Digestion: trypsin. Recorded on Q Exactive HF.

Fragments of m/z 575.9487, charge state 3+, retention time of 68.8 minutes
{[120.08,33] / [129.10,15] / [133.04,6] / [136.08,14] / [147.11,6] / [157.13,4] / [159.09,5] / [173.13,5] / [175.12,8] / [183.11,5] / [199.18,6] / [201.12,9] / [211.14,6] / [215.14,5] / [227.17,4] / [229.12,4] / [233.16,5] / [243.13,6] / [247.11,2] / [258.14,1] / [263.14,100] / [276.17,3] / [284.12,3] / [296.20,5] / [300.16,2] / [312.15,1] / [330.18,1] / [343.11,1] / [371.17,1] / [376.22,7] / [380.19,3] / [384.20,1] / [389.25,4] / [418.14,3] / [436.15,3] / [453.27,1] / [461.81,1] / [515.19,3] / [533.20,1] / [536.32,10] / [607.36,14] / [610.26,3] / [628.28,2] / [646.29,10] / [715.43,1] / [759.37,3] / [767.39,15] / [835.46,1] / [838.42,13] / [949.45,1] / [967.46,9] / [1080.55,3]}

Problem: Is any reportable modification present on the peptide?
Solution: Yes; carbamidomethylation on C1 and carbamidomethylation on C10.

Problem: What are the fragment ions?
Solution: 175.12 (y(1)), 276.17 (y(2)), 389.25 (y(3)), 536.32 (y(4)), 607.36 (y(5)), 767.39 (y(6)), 384.20 (y(6)(2+)), 838.42 (y(7)), 967.46 (y(8)), 1080.55 (y(9)), 436.15 (b(4)), 533.20 (b(5)), 646.29 (b(6)), 759.37 (b(7)), 949.45 (y(8)-18), 418.14 (b(4)-18), 515.19 (b(5)-18), 628.28 (b(6)-18), 133.04 (a(1)), 453.27 (internal-PLLE), 120.08 (immonium F)

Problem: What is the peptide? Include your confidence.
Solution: C[Carbamidomethyl]STSPLLEAC[Carbamidomethyl]AFLTR (99%)

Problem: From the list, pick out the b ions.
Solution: b4, b5, b6 and b7.

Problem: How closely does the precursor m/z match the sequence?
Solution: Calc. m/z 575.9481, error +1.0 ppm.